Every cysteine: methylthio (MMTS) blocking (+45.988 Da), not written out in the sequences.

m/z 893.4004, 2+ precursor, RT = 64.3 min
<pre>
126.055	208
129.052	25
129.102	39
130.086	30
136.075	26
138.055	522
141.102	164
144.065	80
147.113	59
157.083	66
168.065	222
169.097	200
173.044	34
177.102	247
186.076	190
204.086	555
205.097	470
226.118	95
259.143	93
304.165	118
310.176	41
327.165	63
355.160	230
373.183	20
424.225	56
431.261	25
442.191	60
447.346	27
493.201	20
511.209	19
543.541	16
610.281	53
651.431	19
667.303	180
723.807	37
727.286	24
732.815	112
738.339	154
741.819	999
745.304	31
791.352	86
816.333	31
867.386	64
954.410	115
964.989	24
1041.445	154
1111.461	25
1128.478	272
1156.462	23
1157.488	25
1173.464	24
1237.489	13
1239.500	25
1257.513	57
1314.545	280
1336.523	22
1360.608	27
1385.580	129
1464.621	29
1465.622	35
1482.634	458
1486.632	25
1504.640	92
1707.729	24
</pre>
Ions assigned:
m/z 147.113: y1
m/z 310.176: y2
m/z 610.281: y5
m/z 667.303: y6
m/z 738.339: y7
m/z 867.386: y8
m/z 954.410: y9
m/z 1041.445: y10
m/z 1128.478: y11
m/z 1257.513: y12
m/z 1314.545: y13
m/z 1385.580: y14
m/z 1482.634: y15
m/z 741.819: y15^2+
m/z 791.352: y16^2+
m/z 205.097: b2
m/z 304.165: b3
m/z 129.102: y1-H2O
m/z 130.086: y1-NH3
m/z 1111.461: y11-NH3
m/z 1239.500: y12-H2O
m/z 1464.621: y15-H2O
m/z 732.815: y15-H2O^2+
m/z 177.102: a2
m/z 141.102: PA-CO internal
m/z 169.097: PA internal
m/z 226.118: PAG internal
m/z 355.160: PAGE internal
m/z 442.191: PAGES internal
m/z 136.075: Y immonium
m/z 1465.622: y15-H2O 13C
First choice: GFVPAGESSSEAGGENYK
Estimated probability: 0.99
Mods: none
Formula: C76H112N20O30
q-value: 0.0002
Protein match: Latent-transforming growth factor beta-binding protein 1 (LTBP1, Q14766)
Position in protein: 1406-1423
Species: Homo sapiens
Stretches of unproven order: G1-F2, G14-N16

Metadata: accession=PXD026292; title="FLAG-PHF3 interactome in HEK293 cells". The sample originates from Homo sapiens. Sample details: strain: HEK293T; material: cells (anti-FLAG immunoprecipitate); time: 48 h after transfection. Proteins were cut into peptides with trypsin. The instrument in this experiment was Q Exactive; ions were fragmented by HCD.